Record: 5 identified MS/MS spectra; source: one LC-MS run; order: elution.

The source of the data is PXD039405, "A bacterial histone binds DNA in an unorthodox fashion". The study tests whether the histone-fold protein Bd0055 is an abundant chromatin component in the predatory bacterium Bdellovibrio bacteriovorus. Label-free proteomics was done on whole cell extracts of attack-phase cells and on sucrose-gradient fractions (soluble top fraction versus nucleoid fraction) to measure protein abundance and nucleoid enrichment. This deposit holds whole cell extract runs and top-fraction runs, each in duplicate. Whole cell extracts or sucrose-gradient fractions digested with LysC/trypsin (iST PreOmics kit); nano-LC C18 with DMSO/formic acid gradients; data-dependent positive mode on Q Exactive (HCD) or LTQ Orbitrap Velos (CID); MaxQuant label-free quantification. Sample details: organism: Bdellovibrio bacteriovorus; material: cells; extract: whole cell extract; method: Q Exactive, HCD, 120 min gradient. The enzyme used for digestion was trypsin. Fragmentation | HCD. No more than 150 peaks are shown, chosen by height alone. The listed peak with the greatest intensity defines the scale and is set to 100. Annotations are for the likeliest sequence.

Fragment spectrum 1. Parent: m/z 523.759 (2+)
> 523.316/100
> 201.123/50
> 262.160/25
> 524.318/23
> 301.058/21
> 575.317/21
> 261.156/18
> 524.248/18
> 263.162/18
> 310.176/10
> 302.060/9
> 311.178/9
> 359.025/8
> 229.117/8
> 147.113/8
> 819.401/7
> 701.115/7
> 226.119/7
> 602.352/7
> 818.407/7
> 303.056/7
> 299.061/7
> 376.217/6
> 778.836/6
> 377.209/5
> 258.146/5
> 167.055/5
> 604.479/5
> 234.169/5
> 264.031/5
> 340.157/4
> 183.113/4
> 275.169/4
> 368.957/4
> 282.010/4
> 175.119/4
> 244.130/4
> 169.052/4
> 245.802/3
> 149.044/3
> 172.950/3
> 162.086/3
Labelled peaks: 147.113 is y1 +K; 275.169 is y2 +Q; 376.217 is y3 +T; 575.317 is y6 +GAA; 818.407 is y8 +NE; 229.117 is b2 +DL; 258.146 is y2-17; 201.123 is a2; 226.119 is internal AAT-18; 244.130 is internal AAT
Possible sequences:
- DLNEGAATQK 0.99

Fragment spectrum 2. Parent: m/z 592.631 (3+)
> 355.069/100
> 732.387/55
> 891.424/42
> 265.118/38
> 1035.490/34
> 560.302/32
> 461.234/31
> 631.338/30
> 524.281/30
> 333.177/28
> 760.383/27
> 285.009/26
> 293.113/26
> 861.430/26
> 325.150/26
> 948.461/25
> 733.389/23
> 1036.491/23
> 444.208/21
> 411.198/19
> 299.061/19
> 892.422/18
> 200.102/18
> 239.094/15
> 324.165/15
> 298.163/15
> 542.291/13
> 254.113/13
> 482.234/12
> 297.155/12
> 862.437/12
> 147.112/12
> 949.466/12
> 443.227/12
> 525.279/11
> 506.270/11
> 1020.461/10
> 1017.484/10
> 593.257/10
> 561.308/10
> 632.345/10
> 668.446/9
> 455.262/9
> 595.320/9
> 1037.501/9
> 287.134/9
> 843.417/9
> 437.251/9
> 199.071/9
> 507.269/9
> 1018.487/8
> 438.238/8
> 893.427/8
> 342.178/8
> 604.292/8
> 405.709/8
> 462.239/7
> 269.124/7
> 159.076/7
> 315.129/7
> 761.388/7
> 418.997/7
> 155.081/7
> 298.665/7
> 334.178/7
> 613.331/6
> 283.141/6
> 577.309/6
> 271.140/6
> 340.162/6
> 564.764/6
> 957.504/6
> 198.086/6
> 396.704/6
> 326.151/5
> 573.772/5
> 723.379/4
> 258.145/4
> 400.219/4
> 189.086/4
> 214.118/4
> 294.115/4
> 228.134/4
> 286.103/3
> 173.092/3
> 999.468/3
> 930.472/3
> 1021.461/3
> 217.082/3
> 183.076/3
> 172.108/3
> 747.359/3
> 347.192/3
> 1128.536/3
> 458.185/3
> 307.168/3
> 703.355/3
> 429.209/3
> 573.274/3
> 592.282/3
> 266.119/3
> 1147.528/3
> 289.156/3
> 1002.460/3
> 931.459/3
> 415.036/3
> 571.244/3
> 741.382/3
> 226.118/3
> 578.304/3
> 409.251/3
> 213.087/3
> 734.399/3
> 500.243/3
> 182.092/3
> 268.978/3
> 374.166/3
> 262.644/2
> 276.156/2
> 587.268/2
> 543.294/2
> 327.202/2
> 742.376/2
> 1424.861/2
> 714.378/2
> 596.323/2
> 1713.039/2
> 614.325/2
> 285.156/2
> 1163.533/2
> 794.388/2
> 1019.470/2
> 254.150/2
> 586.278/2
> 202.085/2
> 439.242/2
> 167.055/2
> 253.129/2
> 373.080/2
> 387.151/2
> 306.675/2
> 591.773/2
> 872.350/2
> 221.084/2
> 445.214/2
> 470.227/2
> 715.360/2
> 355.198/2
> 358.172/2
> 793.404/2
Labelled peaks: 147.112 is y1 +K; 276.156 is y2 +E; 333.177 is y3 +G; 461.234 is y4 +Q; 560.302 is y5 +V; 631.338 is y6 +A; 732.387 is y7 +T; 861.430 is y8 +E; 948.461 is y9 +S; 1035.490 is y10 +S; 200.102 is b2 +QA; 271.140 is b3 +A; 342.178 is b4 +A; 455.262 is b5 +L; 542.291 is b6 +S; 613.331 is b7 +A; 741.382 is b8 +Q; 258.145 is y2-18; 443.227 is y4-18; 444.208 is y4-17; 307.168 is y6-18^2+; 714.378 is y7-18; 715.360 is y7-17; 843.417 is y8-18; 1017.484 is y10-18; 573.274 is y11-18^2+; 573.772 is y11-17^2+; 182.092 is b2-18; 183.076 is b2-17; 253.129 is b3-18; 254.113 is b3-17; 324.165 is b4-18; 325.150 is b4-17; 437.251 is b5-18; 438.238 is b5-17; 524.281 is b6-18; 595.320 is b7-18; 723.379 is b8-18; 172.108 is a2; 155.081 is internal TA-18; 159.076 is internal SA; 173.092 is internal TA; 189.086 is internal SE-28; 199.071 is internal SE-18; 214.118 is internal AAA; 217.082 is internal SE; 228.134 is internal VQ; 269.124 is internal SAQ-18; 285.156 is internal VQG; 287.134 is internal SAQ; 315.129 is internal QGE; 327.202 is internal AAAL; 374.166 is internal SAQS; 400.219 is internal LSAQ; 326.151 is b4-17 iso1; 334.178 is y3 iso1; 439.242 is b5-17 iso1; 445.214 is y4-17 iso1; 462.239 is y4 iso1; 543.294 is b6 iso1; 561.308 is y5 iso1; 596.323 is b7-18 iso1; 632.345 is y6 iso1; 733.389 is y7 iso1; 734.399 is y7 iso2; 862.437 is y8 iso1; 949.466 is y9 iso1; 1018.487 is y10-18 iso1; 1036.491 is y10 iso1; 1037.501 is y10 iso2
Possible sequences:
- QAAALSAQSSETAVQGEK 0.99
Likely also present: YEMGVQEAEK (2+, m/z 592.27): 293.113 is b2; 347.192 is y3; 604.292 is y5; 760.383 is y7; 891.424 is y8; 1020.461 is y9

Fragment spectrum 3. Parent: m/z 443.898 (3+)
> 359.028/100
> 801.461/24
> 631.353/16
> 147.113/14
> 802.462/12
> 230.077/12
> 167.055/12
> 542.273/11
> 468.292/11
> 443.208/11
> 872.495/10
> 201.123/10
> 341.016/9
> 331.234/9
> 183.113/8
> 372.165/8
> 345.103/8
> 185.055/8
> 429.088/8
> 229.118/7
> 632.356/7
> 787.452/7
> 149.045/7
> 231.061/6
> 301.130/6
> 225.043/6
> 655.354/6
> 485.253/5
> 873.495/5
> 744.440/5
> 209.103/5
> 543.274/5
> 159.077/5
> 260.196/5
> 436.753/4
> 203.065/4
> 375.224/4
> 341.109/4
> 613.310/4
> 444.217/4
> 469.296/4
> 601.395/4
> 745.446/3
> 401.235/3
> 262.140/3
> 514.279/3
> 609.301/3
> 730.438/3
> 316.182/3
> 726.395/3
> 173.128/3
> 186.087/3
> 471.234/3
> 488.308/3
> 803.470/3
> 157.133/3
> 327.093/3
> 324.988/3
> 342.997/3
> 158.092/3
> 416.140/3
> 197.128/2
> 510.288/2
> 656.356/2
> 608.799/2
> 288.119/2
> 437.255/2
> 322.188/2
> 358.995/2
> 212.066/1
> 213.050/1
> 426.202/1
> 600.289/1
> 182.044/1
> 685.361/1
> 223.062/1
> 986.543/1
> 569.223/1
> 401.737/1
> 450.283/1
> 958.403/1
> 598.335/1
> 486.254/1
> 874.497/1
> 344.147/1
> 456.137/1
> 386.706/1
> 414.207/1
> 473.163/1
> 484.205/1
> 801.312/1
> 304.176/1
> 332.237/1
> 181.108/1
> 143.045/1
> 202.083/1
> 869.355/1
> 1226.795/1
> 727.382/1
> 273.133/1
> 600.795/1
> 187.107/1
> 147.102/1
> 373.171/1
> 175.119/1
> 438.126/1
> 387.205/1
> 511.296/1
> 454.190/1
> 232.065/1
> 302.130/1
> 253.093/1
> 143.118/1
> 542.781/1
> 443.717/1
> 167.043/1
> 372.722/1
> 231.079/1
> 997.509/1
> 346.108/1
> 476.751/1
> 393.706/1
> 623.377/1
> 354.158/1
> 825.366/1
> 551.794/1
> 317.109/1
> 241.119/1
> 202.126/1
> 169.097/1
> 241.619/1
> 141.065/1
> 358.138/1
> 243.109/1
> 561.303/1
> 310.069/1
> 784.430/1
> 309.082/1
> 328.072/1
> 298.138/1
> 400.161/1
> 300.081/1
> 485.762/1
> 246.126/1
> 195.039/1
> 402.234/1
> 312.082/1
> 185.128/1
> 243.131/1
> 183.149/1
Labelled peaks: 147.113 is y1 +K; 260.196 is y2 +L; 331.234 is y3 +A; 468.292 is y4 +H; 631.353 is y5 +Y; 316.182 is y5^2+; 744.440 is y6 +L; 372.722 is y6^2+; 801.461 is y7 +G; 401.235 is y7^2+; 872.495 is y8 +A; 436.753 is y8^2+; 986.543 is y9 +N; 608.799 is y11^2+ +DD; 229.118 is b2 +LD; 344.147 is b3 +D; 450.283 is y4-18; 784.430 is y7-17; 600.289 is y11-17^2+; 569.223 is b6-17; 201.123 is a2; 243.109 is internal NAG; 322.188 is internal HAL; 345.103 is internal DDN; 358.138 is internal DNAG; 372.165 is internal YHA; 416.140 is internal DDNA; 471.234 is internal GLYH; 485.253 is internal LYHA; 202.126 is a2 iso1; 332.237 is y3 iso1; 346.108 is internal DDN iso1; 373.171 is internal YHA iso1; 401.737 is y7^2+ iso1; 437.255 is y8^2+ iso1; 469.296 is y4 iso1; 486.254 is internal LYHA iso1; 600.795 is y11-17^2+ iso1; 609.301 is y11^2+ iso1; 632.356 is y5 iso1; 745.446 is y6 iso1; 802.462 is y7 iso1; 803.470 is y7 iso2; 873.495 is y8 iso1; 874.497 is y8 iso2
Possible sequences:
- LDDNAGLYHALK 0.99
Likely also present: TGELILDK (2+, m/z 444.76): 159.077 is b2; 262.140 is y2; 288.119 is b3; 375.224 is y3; 488.308 is y4; 601.395 is y5; 730.438 is y6; 787.452 is y7

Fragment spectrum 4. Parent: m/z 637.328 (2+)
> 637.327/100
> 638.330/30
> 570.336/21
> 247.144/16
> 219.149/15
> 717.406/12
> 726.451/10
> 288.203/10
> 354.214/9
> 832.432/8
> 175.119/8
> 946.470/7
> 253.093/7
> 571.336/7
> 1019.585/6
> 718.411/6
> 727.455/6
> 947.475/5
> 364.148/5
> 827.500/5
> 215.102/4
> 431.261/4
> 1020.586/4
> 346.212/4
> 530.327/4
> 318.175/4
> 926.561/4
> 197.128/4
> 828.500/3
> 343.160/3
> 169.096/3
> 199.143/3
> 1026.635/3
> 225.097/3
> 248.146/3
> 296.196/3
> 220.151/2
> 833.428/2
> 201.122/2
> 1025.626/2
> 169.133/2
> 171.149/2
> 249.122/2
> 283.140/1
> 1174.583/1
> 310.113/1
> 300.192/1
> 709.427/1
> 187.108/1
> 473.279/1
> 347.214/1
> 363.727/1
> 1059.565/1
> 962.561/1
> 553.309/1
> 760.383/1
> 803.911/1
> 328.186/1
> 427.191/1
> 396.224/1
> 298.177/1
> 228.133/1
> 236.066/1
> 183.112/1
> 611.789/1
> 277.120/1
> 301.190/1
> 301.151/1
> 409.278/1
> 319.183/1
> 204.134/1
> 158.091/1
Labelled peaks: 175.119 is y1 +R; 288.203 is y2 +L; 473.279 is y4 +AN; 570.336 is y5 +P; 717.406 is y6 +F; 832.432 is y7 +D; 946.470 is y8 +N; 1059.565 is y9 +L; 1174.583 is y10 +D; 215.102 is b2 +VD; 328.186 is b3 +L; 158.091 is y1-17; 553.309 is y5-17; 187.108 is a2; 300.192 is a3; 637.327 is prec^2+; 283.140 is internal PAN; 343.160 is internal DLN; 396.224 is internal PANL; 571.336 is y5 iso1; 718.411 is y6 iso1; 833.428 is y7 iso1; 947.475 is y8 iso1
Possible sequences:
- VDLNDFPANLR 0.99
Likely also present: FVVVTPVVLNGK (2+, m/z 636.39): 204.134 is y2; 247.144 is b2; 318.175 is y3; 346.212 is b3; 431.261 is y4; 530.327 is y5; 726.451 is y7; 827.500 is y8; 926.561 is y9

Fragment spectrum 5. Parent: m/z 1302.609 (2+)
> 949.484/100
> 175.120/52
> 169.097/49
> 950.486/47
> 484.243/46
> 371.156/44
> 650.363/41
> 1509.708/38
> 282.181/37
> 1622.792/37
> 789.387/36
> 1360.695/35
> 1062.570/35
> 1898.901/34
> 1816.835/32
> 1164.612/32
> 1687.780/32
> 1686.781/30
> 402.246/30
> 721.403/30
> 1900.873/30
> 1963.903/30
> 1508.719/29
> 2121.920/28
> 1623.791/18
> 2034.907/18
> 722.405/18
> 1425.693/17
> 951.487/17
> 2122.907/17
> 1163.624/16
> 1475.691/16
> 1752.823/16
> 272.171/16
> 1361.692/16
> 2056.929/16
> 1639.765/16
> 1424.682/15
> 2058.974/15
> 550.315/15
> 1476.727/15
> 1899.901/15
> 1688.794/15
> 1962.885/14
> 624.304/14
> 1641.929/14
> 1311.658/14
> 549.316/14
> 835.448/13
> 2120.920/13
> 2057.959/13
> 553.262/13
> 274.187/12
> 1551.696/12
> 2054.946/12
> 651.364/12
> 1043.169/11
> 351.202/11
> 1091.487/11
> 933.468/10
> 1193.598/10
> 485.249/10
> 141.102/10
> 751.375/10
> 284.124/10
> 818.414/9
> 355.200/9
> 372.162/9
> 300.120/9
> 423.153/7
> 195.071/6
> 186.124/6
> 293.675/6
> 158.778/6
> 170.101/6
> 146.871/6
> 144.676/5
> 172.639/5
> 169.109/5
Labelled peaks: 175.120 is y1 +R; 274.187 is y2 +V; 402.246 is y3 +Q; 549.316 is y4 +F; 650.363 is y5 +T; 721.403 is y6 +A; 835.448 is y7 +N; 949.484 is y8 +N; 1062.570 is y9 +I; 1163.624 is y10 +T; 1424.682 is y12 +NM[+15.9949]; 1686.781 is y14 +FD; 1962.885 is y16 +FE; 300.120 is b3 +SDP; 371.156 is b4 +A; 484.243 is b5 +L; 789.387 is b8 +SAF; 818.414 is y7-17; 1360.695 is y12-64; 1622.792 is y14-64; 1898.901 is y16-64; 553.262 is b6-18; 624.304 is b7-18; 141.102 is internal PA-28; 169.097 is internal PA; 282.181 is internal PAL; 284.124 is internal DPA; 170.101 is internal PA iso1; 372.162 is b4 iso1; 485.249 is b5 iso1; 651.364 is y5 iso1; 722.405 is y6 iso1; 950.486 is y8 iso1; 951.487 is y8 iso2; 1361.692 is y12-64 iso1; 1425.693 is y12 iso1; 1623.791 is y14-64 iso1; 1687.780 is y14 iso1; 1688.794 is y14 iso2; 1899.901 is y16-64 iso1; 1963.903 is y16 iso1
Possible sequences:
- SDPALSAFEFDNM[+15.9949]TINNATFQVR 0.99